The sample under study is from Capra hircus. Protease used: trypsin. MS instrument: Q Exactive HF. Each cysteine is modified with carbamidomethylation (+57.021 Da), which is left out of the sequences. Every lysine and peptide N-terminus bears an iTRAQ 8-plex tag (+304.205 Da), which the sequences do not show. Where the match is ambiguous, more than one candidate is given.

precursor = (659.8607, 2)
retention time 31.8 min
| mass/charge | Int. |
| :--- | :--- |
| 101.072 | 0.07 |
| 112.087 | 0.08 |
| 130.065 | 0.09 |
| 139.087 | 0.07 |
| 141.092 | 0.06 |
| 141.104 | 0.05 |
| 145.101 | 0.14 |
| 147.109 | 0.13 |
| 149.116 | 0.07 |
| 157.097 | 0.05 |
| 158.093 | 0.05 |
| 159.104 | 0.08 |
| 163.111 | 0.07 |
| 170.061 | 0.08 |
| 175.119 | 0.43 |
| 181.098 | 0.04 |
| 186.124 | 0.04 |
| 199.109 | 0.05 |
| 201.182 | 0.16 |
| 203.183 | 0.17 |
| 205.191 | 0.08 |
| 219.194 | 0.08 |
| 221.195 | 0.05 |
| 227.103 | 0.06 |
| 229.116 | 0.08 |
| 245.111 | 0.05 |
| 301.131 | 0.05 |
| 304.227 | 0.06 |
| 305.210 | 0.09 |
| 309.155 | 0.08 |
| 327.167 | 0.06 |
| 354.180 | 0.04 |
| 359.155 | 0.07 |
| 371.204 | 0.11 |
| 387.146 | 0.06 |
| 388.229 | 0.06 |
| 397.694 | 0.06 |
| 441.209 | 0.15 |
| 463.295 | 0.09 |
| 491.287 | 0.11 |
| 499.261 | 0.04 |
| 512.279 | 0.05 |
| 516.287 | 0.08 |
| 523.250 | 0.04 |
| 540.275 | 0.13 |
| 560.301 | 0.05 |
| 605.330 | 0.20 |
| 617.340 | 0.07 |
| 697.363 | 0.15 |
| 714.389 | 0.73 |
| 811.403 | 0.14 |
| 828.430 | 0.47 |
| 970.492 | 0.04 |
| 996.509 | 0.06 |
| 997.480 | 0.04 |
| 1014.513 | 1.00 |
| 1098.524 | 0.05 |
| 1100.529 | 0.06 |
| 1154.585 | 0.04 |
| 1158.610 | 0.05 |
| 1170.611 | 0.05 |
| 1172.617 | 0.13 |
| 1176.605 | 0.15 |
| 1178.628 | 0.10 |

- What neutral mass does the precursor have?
  M = (m/z − 1.00728) × 2 = 1317.707 Da.

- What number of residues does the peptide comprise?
  Number of residues: 8.

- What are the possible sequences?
  * WNPTQNVR (confidence 0.99)

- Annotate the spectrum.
  - 101.07: imm Q
- 112.09: imm R-NH3
- 158.09: y1-NH3
- 175.12: y1
- 305.21: tag ion
- 309.16: int(PTQ-H2O)
- 327.17: int(PTQ)
- 371.20: y3-NH3
- 388.23: y3
- 441.21: int(NPTQ)
- 463.30: a1
- 491.29: b1
- 499.26: y4-NH3
- 516.29: y4
- 540.28: int(PTQNV)
- 605.33: b2
- 617.34: y5
- 697.36: y6-NH3
- 714.39: y6
- 811.40: y7-NH3
- 828.43: y7

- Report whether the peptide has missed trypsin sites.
  Zero.

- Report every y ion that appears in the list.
  y1, y3, y4, y5, y6 and y7.

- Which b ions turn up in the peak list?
  b1 and b2.